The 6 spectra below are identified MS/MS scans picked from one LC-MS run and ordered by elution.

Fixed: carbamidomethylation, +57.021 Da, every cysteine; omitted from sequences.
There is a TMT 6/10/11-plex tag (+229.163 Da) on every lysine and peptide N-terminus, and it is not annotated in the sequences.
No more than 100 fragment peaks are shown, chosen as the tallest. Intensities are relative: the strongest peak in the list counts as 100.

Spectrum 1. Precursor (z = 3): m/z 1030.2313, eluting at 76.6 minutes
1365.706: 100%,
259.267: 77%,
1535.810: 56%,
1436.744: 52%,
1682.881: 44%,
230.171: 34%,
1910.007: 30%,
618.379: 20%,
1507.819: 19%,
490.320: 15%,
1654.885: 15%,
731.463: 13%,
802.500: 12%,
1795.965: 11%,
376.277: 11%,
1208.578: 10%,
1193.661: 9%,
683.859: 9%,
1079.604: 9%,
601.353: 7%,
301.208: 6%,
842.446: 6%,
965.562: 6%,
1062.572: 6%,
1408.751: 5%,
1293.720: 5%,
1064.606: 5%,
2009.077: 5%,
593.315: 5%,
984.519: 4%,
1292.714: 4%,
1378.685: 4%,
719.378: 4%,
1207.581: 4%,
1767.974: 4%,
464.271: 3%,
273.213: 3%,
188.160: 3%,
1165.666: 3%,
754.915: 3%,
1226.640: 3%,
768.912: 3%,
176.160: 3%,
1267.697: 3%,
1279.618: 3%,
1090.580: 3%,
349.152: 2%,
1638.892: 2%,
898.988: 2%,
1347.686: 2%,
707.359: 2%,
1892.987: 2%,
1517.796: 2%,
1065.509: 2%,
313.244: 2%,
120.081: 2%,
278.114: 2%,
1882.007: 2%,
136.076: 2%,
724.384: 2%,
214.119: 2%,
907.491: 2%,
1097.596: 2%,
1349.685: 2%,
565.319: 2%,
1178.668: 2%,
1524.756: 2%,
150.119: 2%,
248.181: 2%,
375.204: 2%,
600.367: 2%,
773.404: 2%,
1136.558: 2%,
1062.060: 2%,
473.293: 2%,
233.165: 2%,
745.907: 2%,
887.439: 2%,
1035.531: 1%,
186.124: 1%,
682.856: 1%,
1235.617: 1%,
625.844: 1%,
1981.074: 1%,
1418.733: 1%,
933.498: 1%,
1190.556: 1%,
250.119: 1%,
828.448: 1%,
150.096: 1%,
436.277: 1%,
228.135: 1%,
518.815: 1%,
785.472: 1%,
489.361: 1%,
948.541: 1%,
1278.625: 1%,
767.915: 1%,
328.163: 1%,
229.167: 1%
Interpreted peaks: 376.277 (y1+ +K), 490.320 (y2+ +N), 618.379 (y3+ +Q), 731.463 (y4+ +I), 802.500 (y5+ +A), 965.562 (y6+ +Y), 1079.604 (y7+ +N), 1178.668 (y8+ +V), 1292.714 (y9+ +N), 301.208 (b1+ +A), 464.271 (b2+ +Y), 593.315 (b3+ +E), 707.359 (b4+ +N), 1064.606 (b5+ +K), 1193.661 (b6+ +E), 625.844 (b7++ +G), 1365.706 (b8+ +D), 1436.744 (b9+ +A), 1535.810 (b10+ +V), 1682.881 (b11+ +F), 1795.965 (b12+ +I), 1910.007 (b13+ +N), 2009.077 (b14+ +V), 1062.060 (b15++ +N), 473.293 (y2-NH3+), 600.367 (y3-H2O+), 601.353 (y3-NH3+), 785.472 (y5-NH3+), 948.541 (y6-NH3+), 1062.572 (y7-NH3+), 1347.686 (b8-H2O+), 1418.733 (b9-H2O+), 1517.796 (b10-H2O+), 1892.987 (b13-NH3+), 1226.640 (b18-H2O++), 273.213 (a1+), 436.277 (a2+), 565.319 (a3+), 1165.666 (a6+), 1408.751 (a9+), 1507.819 (a10+), 1654.885 (a11+), 1767.974 (a12+), 1882.007 (a13+), 1981.074 (a14+), 186.124 (int. NV-CO), 214.119 (int. NV), 228.135 (int. IN), 250.119 (int. NY-CO), 278.114 (int. NY), 328.163 (int. NVN), 349.152 (int. NYA), 375.204 (int. FIN), 120.081 (imm(F)), 136.076 (imm(Y)), 230.171 (whole tag), 1293.720 (y9+ M+1)
Hits:
  AYENKEGDAVFINVNYAIQNK selected as M+1 [high]

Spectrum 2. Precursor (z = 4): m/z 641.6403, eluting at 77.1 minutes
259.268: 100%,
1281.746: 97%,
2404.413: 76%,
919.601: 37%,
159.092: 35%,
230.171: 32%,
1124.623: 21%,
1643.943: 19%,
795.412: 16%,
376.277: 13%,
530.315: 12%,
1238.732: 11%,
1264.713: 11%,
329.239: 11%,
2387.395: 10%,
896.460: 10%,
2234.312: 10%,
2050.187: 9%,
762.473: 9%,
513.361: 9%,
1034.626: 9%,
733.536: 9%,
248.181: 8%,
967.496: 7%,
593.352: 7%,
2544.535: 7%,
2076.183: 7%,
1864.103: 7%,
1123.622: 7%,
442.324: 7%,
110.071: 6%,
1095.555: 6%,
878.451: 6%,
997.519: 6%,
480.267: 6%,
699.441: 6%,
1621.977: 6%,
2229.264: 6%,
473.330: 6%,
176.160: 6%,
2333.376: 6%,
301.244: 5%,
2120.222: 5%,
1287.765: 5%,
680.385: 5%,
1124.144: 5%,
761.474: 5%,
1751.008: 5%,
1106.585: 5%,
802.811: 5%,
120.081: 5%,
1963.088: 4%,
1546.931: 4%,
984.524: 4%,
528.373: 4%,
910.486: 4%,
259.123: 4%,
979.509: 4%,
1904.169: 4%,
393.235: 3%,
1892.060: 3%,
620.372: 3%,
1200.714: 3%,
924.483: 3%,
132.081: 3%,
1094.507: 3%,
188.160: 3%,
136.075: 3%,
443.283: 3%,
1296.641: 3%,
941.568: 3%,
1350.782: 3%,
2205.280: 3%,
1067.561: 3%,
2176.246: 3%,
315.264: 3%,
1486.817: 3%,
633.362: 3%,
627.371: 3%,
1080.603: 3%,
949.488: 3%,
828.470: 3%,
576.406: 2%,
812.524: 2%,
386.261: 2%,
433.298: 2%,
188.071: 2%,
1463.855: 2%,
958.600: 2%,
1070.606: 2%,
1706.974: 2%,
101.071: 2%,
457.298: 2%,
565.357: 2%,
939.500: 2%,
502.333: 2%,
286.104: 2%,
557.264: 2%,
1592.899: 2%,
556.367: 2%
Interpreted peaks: 376.277 (y1+ +K), 733.536 (y2+ +K), 919.601 (y4+ +GE), 1034.626 (y5+ +N[+0.9840]), 1621.977 (y8+ +ETK), 1751.008 (y9+ +E), 1864.103 (y10+ +L), 2050.187 (y11+ +W), 2234.312 (y13+ +IA), 329.239 (b1+ +V), 442.324 (b2+ +I), 513.361 (b3+ +A), 699.441 (b4+ +W), 812.524 (b5+ +L), 941.568 (b6+ +E), 1070.606 (b7+ +E), 1643.943 (b10+ +TKN[+0.9840]), 301.244 (a1+), 530.315 (int. KN[+0.9840]G), 159.092 (imm(W)), 230.171 (whole tag)
Hits:
  VIAWLEETKN[+0.9840]GEKK selected as M+1 [fairly high]

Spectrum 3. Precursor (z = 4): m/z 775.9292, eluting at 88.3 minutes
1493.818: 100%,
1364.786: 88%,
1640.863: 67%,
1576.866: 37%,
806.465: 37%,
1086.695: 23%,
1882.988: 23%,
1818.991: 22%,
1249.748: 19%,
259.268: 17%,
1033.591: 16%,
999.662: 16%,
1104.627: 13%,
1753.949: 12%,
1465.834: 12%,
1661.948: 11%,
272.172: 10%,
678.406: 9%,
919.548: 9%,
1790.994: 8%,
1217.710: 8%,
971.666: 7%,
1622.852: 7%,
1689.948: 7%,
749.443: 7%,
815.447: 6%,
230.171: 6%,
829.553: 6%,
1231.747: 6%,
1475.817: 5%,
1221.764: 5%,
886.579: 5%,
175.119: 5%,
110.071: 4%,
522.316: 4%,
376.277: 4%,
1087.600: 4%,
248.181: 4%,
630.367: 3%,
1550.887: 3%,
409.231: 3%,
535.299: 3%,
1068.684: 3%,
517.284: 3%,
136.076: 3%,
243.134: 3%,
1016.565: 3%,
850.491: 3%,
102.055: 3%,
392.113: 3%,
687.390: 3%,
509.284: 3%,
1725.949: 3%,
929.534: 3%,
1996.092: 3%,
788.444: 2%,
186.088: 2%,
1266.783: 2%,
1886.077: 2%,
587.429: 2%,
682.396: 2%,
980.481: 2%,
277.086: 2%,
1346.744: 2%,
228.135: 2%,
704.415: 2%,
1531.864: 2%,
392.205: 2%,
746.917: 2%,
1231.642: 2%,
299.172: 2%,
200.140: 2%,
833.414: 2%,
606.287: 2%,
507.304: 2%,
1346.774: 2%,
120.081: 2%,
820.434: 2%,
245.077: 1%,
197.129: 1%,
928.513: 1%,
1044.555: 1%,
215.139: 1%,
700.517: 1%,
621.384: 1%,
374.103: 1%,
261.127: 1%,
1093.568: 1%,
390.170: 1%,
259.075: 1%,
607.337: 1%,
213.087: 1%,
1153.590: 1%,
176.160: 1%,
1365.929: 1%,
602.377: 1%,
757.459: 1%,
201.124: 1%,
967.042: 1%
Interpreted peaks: 175.119 (y1+ +R), 272.172 (y2+ +P), 409.231 (y3+ +H), 522.316 (y4+ +L), 621.384 (y5+ +V), 678.406 (y6+ +G), 749.443 (y7+ +A), 806.465 (y8+ +G), 919.548 (y9+ +L), 1033.591 (y10+ +N), 1104.627 (y11+ +A), 1217.710 (y12+ +L), 587.429 (b1+ +K), 700.517 (b2+ +L), 829.553 (b3+ +E), 886.579 (b4+ +G), 999.662 (b5+ +I), 1086.695 (b6+ +S), 1249.748 (b7+ +Y), 1364.786 (b8+ +D), 1493.818 (b9+ +E), 1640.863 (b10+ +M[+15.9949]), 1753.949 (b11+ +L), 1882.988 (b12+ +E), 1996.092 (b13+ +L), 392.205 (y3-NH3+), 1016.565 (y10-NH3+), 1087.600 (y11-NH3+), 1068.684 (b6-H2O+), 1231.747 (b7-H2O+), 1346.774 (b8-H2O+), 1475.817 (b9-H2O+), 1576.866 (b10-CH4SO+), 1622.852 (b10-H2O+), 1689.948 (b11-CH4SO+), 1818.991 (b12-CH4SO+), 1231.642 (b19-NH3++), 971.666 (a5+), 1221.764 (a7+), 1465.834 (a9+), 1725.949 (a11+), 186.088 (int. AN), 200.140 (int. NL-CO), 201.124 (int. IS), 215.139 (int. LE-CO), 228.135 (int. NL), 243.134 (int. LE), 245.077 (int. DE), 259.075 (int. EM[+15.9949]-H2O), 261.127 (int. M[+15.9949]L), 277.086 (int. EM[+15.9949]), 299.172 (int. LAN), 374.103 (int. DEM[+15.9949]-H2O), 390.170 (int. EM[+15.9949]L), 392.113 (int. DEM[+15.9949]), 102.055 (imm(E)), 110.071 (imm(H)), 136.076 (imm(Y)), 230.171 (whole tag)
Hits:
  KLEGISYDEM[+15.9949]LELANLGAGVLHPR selected as M+1 [high]

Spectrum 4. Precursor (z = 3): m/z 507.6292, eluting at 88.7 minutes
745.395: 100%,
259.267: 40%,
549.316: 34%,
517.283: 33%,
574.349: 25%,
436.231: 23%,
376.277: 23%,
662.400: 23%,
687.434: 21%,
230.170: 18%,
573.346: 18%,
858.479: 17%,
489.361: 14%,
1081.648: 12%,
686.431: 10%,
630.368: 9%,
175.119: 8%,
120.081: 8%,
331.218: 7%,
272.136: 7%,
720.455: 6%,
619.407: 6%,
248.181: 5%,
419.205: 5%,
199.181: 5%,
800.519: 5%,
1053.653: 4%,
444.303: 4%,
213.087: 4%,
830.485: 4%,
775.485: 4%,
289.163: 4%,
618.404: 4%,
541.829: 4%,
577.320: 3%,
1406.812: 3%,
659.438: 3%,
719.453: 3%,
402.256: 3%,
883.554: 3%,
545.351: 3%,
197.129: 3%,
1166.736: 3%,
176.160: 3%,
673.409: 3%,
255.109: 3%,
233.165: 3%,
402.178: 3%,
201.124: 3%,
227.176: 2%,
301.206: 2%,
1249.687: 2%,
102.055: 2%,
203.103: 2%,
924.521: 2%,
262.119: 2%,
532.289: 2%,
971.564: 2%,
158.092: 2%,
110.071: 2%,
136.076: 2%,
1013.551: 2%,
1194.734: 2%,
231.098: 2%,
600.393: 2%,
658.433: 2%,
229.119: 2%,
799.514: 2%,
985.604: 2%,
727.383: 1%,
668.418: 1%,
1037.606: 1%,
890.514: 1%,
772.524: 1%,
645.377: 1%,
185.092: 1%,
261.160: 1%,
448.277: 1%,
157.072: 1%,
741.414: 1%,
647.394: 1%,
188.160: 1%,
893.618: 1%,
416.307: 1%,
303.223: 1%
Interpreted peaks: 175.119 (y1+ +R), 289.163 (y2+ +N), 436.231 (y3+ +F), 549.316 (y4+ +L), 662.400 (y5+ +L), 775.485 (y6+ +I), 890.514 (y7+ +D), 331.218 (b1+ +T), 402.256 (b2+ +A), 517.283 (b3+ +D), 630.368 (b4+ +L), 745.395 (b5+ +D), 858.479 (b6+ +I), 971.564 (b7+ +L), 158.092 (y1-NH3+), 272.136 (y2-NH3+), 419.205 (y3-NH3+), 532.289 (y4-NH3+), 645.377 (y5-NH3+), 727.383 (b5-H2O+), 303.223 (a1+), 830.485 (a6+), 199.181 (int. IL-CO), 201.124 (int. DL-CO), 227.176 (int. IL), 229.119 (int. DL), 233.165 (int. LF-CO), 261.160 (int. LF), 262.119 (int. FN), 120.081 (imm(F)), 230.170 (whole tag)
Hits:
  TADLDILLFNR selected as M+1 [high]

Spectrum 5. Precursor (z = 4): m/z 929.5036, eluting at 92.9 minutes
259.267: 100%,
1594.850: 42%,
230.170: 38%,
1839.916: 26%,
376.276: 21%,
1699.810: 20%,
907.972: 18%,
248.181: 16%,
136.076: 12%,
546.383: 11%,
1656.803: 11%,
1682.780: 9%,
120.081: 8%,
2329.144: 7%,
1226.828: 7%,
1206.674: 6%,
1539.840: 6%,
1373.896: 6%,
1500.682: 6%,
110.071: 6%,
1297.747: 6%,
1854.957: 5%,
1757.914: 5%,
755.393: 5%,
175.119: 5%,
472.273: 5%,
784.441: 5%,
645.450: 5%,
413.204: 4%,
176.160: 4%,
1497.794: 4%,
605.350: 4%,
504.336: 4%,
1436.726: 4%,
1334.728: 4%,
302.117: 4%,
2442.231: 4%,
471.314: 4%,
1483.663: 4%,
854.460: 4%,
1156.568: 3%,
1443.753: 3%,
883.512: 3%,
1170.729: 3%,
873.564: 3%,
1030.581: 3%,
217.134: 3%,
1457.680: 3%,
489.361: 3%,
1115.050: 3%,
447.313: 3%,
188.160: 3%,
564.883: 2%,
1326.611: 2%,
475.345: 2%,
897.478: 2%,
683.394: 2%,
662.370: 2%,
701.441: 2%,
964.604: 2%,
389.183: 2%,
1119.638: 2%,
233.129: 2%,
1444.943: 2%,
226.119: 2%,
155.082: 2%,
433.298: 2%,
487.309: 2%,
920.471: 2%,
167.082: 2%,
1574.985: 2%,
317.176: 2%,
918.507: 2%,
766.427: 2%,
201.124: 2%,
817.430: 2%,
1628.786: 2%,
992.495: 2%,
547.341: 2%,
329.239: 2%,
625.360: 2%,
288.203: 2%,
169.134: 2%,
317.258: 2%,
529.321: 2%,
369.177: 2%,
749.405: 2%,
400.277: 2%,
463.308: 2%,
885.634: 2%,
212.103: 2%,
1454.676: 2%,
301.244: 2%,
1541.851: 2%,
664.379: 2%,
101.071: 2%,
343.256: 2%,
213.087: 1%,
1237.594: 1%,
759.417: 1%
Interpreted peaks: 489.361 (y2+ +KI), 546.383 (y3+ +G), 645.450 (y4+ +V), 873.564 (y6+ +DL), 1170.729 (y9+ +PSL), 472.273 (b2+ +QN), 755.393 (b5+ +PGE), 854.460 (b6+ +V), 1539.840 (b10+), 1854.957 (b12+ +WE), 101.071 (imm(Q)), 230.170 (whole tag)
Hits:
  QNPGEVCPAKWEEGGETLTPSLDLVGKI selected as M+3 [fairly high]

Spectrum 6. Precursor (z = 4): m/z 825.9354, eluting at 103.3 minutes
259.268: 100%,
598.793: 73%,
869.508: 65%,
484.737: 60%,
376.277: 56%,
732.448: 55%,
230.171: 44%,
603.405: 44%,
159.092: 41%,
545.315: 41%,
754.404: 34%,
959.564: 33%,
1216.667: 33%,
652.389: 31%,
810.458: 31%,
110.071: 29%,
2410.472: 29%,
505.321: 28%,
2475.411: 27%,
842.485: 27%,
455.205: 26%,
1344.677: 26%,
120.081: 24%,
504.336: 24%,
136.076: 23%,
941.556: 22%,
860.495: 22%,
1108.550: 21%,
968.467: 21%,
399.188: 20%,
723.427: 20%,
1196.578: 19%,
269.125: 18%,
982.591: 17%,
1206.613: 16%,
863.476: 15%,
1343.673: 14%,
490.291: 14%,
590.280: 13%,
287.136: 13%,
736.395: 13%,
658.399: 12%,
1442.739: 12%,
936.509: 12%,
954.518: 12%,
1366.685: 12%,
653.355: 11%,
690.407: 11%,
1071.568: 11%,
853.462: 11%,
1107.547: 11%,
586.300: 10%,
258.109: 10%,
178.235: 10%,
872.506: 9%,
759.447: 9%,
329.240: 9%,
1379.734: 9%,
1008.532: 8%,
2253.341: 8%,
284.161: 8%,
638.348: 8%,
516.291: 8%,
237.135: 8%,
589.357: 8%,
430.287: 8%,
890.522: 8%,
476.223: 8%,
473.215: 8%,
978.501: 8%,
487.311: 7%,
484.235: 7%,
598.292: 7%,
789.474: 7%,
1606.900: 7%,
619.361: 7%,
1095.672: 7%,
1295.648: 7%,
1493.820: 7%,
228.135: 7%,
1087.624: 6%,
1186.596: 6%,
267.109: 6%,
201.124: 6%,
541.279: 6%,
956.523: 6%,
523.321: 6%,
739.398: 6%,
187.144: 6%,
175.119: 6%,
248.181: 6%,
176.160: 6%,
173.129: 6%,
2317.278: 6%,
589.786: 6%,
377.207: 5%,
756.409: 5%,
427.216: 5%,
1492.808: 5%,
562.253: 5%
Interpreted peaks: 175.119 (y1+ +R), 516.291 (y5+), 863.476 (y8+ +FTV), 978.501 (y9+ +D), 1107.547 (y10+ +E), 1206.613 (y11+ +V), 1343.673 (y12+ +H), 1442.739 (y13+ +V), 377.207 (b1+ +M[+15.9949]), 490.291 (b2+ +I), 653.355 (b3+ +Y), 754.404 (b4+ +T), 954.518 (b6+ +VT), 589.357 (b3-CH4SO+), 690.407 (b4-CH4SO+), 736.395 (b4-H2O+), 789.474 (b5-CH4SO+), 890.522 (b6-CH4SO+), 936.509 (b6-H2O+), 110.071 (imm(H)), 120.081 (imm(F)), 136.076 (imm(Y)), 230.171 (whole tag), 1108.550 (y10+ M+1), 1344.677 (y12+ M+1)
Hits:
  M[+15.9949]IYTVTLNPSVDYIVHVEDFTVGGLNR selected as M+3 [fairly high]

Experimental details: Derived from Bacillus subtilis PY79. Sample details: strain: PY79; material: mature spores; extract: high pH reversed-phase peptide fraction; fraction: 5. Digest: trypsin. Spectrometer: Orbitrap Fusion.